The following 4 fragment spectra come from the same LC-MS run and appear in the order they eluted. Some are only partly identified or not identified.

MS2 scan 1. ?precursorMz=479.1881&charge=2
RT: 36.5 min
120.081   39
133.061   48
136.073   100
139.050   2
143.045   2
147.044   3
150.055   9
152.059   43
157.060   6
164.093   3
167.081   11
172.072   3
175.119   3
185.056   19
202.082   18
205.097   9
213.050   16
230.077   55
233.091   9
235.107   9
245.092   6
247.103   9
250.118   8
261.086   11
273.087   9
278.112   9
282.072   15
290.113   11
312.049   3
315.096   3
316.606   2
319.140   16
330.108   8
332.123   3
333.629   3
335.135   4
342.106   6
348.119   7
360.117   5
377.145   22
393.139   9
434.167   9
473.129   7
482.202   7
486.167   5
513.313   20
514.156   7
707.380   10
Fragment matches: none made
Best hit: no peptide assigned
Measured neutral mass: 956.362 Da

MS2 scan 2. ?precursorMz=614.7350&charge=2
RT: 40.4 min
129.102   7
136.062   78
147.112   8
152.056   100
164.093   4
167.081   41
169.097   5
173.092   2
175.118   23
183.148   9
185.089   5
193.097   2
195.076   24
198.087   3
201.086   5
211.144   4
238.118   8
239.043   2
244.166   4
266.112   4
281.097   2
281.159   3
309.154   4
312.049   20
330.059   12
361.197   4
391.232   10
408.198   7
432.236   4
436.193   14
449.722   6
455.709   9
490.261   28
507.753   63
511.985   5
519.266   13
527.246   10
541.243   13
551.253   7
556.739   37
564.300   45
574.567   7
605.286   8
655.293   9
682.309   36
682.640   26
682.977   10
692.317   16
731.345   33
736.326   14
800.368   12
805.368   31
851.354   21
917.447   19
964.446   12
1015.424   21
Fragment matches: 175.118: y1 +R; 361.197: y2 +W; 432.236: y3 +A; 519.266: y4 +S; 731.345: y6 +PD; 800.368: y7-H3PO4
Best hit: DSQS[Phospho]PDSAWR - 0.70; DS[Phospho]QSPDSAWR - 0.05
Localization is not certain.
Measured neutral mass: 1227.455 Da

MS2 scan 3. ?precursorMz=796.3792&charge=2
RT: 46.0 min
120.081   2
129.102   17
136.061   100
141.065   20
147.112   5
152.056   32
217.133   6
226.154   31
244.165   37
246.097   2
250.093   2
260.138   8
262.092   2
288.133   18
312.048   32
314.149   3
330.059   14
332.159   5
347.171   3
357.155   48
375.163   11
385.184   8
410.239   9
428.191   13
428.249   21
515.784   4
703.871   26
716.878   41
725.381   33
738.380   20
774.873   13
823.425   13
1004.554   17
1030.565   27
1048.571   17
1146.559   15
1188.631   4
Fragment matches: none made
Best hit: no confident match
Measured neutral mass: 1590.744 Da

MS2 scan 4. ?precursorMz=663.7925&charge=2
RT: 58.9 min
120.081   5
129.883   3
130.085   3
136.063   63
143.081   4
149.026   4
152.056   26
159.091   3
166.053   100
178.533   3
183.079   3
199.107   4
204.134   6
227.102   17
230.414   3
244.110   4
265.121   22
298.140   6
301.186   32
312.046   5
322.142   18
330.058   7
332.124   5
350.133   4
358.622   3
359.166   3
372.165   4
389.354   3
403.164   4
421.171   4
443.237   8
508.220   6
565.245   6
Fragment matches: none made
Best hit: no reliable match
Measured neutral mass: 1325.570 Da

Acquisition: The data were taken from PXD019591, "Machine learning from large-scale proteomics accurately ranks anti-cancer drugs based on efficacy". Sample organism: Homo sapiens. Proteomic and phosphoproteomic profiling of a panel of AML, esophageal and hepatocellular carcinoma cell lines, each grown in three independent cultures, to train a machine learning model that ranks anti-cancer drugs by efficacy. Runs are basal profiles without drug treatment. Experimental condition: material: cancer cell line. Proteolysis: trypsin. The spectra were recorded on Q Exactive Plus.